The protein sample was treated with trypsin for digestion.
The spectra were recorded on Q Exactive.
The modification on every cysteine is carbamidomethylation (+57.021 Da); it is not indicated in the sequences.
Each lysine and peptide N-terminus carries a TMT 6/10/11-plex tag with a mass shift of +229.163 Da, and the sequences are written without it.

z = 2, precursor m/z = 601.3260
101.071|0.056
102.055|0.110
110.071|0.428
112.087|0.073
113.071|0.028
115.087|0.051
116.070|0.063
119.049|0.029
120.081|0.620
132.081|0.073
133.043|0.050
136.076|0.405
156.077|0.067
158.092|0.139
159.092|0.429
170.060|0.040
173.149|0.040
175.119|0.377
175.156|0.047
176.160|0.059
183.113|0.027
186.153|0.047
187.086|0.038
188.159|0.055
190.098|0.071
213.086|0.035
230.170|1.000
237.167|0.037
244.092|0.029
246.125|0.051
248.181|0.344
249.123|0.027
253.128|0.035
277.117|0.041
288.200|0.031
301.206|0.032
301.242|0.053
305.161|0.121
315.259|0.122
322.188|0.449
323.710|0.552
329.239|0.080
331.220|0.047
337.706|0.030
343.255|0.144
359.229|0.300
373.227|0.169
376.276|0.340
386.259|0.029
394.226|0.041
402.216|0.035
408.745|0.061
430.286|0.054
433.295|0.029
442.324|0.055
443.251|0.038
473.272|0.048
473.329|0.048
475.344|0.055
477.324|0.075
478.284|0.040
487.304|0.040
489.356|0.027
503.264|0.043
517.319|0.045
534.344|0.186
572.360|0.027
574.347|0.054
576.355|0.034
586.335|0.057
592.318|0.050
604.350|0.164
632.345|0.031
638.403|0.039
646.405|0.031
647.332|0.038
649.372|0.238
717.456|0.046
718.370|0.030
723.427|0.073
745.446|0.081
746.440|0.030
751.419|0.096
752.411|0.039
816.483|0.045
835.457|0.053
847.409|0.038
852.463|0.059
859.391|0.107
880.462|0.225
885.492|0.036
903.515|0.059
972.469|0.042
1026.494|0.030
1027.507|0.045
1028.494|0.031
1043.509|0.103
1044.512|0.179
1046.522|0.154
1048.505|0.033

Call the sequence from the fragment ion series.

The precursor is at m/z 601.3260, its charge is 2+, and its neutral mass is 1200.637 Da.

y ladder (C-terminus first), start = water + proton (19.018):
y1 175.119: +156.101 = R
y2 322.188: +147.069 = F
y(n) 859.391: +537.203 = a gap that this step does not resolve
Gap from the last y ion to MH+: 342.25 = L/I with the terminal +229.16

b series | from N-terminus | start H+ (1.007):
b1 343.255: +342.248 = L/I with the terminal +229.16
b2 430.286: +87.031 = S
b3 517.319: +87.033 = S
b4 604.350: +87.031 = S
b5 751.419: +147.069 = F
b6 880.462: +129.043 = E
Gap from the last b ion to MH+ - H2O: 303.17 = a gap that could be F + R

ISSSFEFR, calculated mass 1200.634 Da, is the peptide that was matched. Caveat: nothing in these steps tells L from I.

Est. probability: 0.99
Interpreted peaks:
intact tag: 230.170
imm F: 120.081
y2+: 322.188
y1+: 175.119
b6+: 880.462
b4+: 604.350
b1+: 343.255
y1-NH3+: 158.092
a1+: 315.259
y2-NH3+: 305.161
imm E: 102.055
y7+: 859.391
b5+: 751.419
imm R-NH3: 112.087
a5+: 723.427
a6+: 852.463
b4-H2O+: 586.335
b2+: 430.286
parent-H2O++: 592.318
b3+: 517.319
a4+: 576.355